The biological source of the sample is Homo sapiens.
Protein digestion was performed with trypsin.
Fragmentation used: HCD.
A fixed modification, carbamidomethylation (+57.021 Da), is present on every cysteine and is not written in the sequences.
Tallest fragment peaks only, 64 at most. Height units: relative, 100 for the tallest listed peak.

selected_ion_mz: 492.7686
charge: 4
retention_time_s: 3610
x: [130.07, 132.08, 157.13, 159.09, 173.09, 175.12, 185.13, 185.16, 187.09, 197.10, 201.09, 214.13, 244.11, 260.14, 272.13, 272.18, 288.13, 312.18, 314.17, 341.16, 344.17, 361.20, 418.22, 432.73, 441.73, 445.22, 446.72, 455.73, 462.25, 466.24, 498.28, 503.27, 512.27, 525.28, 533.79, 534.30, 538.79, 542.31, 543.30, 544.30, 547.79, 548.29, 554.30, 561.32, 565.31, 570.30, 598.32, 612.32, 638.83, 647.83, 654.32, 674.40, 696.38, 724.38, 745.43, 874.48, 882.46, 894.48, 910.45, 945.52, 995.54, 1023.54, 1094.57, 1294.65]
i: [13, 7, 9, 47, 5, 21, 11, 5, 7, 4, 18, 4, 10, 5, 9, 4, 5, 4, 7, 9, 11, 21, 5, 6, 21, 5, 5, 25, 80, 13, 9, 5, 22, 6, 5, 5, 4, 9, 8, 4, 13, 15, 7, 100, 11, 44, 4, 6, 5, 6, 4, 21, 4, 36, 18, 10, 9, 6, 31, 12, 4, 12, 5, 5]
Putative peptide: GRLEGGPGWLAEAIVTWR (confidence 99%)
Modifications: none
Theoretical neutral mass: 1967.0377 Da
Precursor mass error: +3.8 ppm
Intensity explained: 84%
Bonds covered: 12 of 17
Residues whose order the peaks leave open: G1-R2, L3-G6, P7-G8
Fragment ions: 175.12 y1 | 361.20 y2 | 462.25 y3 | 561.32 y4 | 674.40 y5 | 745.43 y6 | 874.48 y7 | 945.52 y8 | 214.13 b2 | 570.30 b6 | 724.38 b8 | 910.45 b9 | 455.73 b9 2+ | 1023.54 b10 | 512.27 b10 2+ | 1094.57 b11 | 547.79 b11 2+ | 612.32 b12 2+ | 1294.65 b13 | 647.83 b13 2+ | 344.17 y2-NH3 | 445.22 y3-NH3 | 543.30 y4-H2O | 197.10 b2-NH3 | 446.72 b9-H2O 2+ | 503.27 b10-H2O 2+ | 538.79 b11-H2O 2+ | 638.83 b13-H2O 2+ | 542.31 a6 | 696.38 a8 | 882.46 a9 | 995.54 a10 | 157.13 internal-LA-CO | 173.09 internal-AE-CO | 185.13 internal-LA | 201.09 internal-AE | 244.11 internal-GW | 260.14 internal-TW-CO | 272.13 internal-AEA | 288.13 internal-TW | 314.17 internal-LAE | 341.16 internal-PGW | 525.28 internal-PGWLA | 654.32 internal-PGWLAE | 159.09 Imm-W | 548.29 b11 2+ isotope